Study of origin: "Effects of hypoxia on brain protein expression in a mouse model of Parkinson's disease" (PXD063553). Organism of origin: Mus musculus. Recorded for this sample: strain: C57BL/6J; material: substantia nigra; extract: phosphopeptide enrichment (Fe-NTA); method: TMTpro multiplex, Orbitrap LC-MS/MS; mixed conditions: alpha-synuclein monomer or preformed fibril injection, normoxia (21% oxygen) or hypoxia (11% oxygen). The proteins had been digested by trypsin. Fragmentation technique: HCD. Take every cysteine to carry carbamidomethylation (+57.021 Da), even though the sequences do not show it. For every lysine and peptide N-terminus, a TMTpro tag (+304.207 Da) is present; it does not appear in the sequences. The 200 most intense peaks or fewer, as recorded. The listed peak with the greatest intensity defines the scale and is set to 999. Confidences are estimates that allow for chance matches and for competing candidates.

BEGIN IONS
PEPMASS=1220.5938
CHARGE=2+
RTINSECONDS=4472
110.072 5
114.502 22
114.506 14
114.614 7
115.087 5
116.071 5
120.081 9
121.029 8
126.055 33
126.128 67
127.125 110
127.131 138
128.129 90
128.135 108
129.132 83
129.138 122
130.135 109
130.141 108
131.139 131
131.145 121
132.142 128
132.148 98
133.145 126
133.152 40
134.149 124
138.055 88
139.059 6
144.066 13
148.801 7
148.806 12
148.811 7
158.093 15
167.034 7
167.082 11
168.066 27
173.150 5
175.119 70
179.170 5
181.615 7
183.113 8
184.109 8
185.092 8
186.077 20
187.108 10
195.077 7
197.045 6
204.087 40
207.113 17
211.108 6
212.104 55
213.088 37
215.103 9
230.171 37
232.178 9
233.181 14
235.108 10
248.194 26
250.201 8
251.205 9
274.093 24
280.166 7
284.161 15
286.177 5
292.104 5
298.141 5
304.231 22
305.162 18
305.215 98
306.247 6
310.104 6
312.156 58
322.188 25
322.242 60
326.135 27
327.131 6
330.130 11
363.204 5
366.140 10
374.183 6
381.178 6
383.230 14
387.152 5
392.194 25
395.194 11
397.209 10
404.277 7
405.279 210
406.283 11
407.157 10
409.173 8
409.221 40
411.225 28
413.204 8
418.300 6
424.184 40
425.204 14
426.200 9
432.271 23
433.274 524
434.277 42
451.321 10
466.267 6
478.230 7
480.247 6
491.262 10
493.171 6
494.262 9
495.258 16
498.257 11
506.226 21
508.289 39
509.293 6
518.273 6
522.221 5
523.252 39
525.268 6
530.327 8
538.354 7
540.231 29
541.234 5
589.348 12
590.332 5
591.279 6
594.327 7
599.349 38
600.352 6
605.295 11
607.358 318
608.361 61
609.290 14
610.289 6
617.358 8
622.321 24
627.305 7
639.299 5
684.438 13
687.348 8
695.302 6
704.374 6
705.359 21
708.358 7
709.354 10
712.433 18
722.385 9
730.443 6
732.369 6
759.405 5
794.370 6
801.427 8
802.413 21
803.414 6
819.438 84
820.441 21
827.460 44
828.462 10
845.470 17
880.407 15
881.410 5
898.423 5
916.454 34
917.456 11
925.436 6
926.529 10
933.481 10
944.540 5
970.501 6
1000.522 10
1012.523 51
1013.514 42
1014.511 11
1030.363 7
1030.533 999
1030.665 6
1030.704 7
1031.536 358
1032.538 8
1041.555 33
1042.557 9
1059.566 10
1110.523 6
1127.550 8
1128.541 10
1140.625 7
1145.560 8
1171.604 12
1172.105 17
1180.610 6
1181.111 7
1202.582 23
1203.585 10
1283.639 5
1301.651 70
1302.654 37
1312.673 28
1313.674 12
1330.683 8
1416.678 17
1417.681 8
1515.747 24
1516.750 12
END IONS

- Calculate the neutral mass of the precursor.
  From (m/z − 1.00728) × 2 we get 2439.173 Da.

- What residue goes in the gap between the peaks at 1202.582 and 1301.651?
  Taking the difference yields 99.069, in agreement with valine (V), residue mass 99.068.

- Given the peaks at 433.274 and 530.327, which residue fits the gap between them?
  Here the gap is 97.053, a match for proline (P) with its residue mass of 97.053.

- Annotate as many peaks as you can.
  175.12 y(1); 322.19 y(2); 409.22 y(3); 508.29 y(4); 607.36 y(5); 722.39 y(6); 819.44 y(7); 933.48 y(8); 1030.53 y(9); 1145.56 y(10); 1202.58 y(11); 1301.65 y(12); 1416.68 y(13); 1515.75 y(14); 433.27 b(1); 530.33 b(2); 925.44 b(5); 158.09 y(1)-NH3; 305.16 y(2)-NH3; 392.19 y(3)-NH3; 491.26 y(4)-NH3; 589.35 y(5)-H2O; 590.33 y(5)-NH3; 704.37 y(6)-H2O; 705.36 y(6)-NH3; 801.43 y(7)-H2O; 802.41 y(7)-NH3; 916.45 y(8)-NH3; 1012.52 y(9)-H2O; 1013.51 y(9)-NH3; 1127.55 y(10)-H2O; 1128.54 y(10)-NH3; 1283.64 y(12)-H2O; 599.35 b(3)-H3PO4; 712.43 b(4)-H3PO4; 827.46 b(5)-H3PO4; 926.53 b(6)-H3PO4; 1041.56 b(7)-H3PO4; 1140.63 b(8)-H3PO4; 1312.67 b(10)-H3PO4; 405.28 a(1); 1171.60 precursor-H3PO4++; 184.11 internal-PN-CO; 185.09 internal-DP-CO; 187.11 internal-VS; 207.11 internal-SF-CO; 212.10 internal-PN; 213.09 internal-DP; 215.10 internal-DV; 235.11 internal-SF; 286.18 internal-VVS; 312.16 internal-PDV; 327.13 internal-DPN; 330.13 internal-DVD; 387.15 internal-DVGD; 411.23 internal-PDVV; 424.18 internal-DPNP; 426.20 internal-NPDV; 493.17 internal-PS(ph)LD; 498.26 internal-PDVVS; 523.25 internal-PNPDV; 622.32 internal-PNPDVV; 120.08 imm(F); 305.22 whole tag; 126.13 tag reporter; 127.13 tag reporter; 127.13 tag reporter; 128.13 tag reporter; 128.14 tag reporter; 129.13 tag reporter; 129.14 tag reporter; 130.14 tag reporter; 130.14 tag reporter; 131.14 tag reporter; 131.15 tag reporter; 132.14 tag reporter; 132.15 tag reporter; 133.15 tag reporter; 133.15 tag reporter; 134.15 tag reporter; 406.28 a(1) isotope; 434.28 b(1) isotope; 509.29 y(4) isotope; 600.35 b(3)-H3PO4 isotope; 608.36 y(5) isotope; 803.41 y(7)-NH3 isotope; 820.44 y(7) isotope; 828.46 b(5)-H3PO4 isotope; 917.46 y(8)-NH3 isotope; 1014.51 y(9)-NH3 isotope; 1031.54 y(9) isotope; 1032.54 y(9) 2nd isotope; 1042.56 b(7)-H3PO4 isotope; 1172.11 precursor-H3PO4++ isotope; 1203.59 y(11) isotope; 1302.65 y(12) isotope; 1313.67 b(10)-H3PO4 isotope; 1417.68 y(13) isotope; 1516.75 y(14) isotope

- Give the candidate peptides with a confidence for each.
  QPS(ph)LDVDVGDPNPDVVSFR (0.99)

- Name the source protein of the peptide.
  Dual specificity calcium/calmodulin-dependent 3',5'-cyclic nucleotide phosphodiesterase 1B (Pde1b, Q01065), residues 463 to 481.

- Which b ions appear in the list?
  b1, b2 and b5.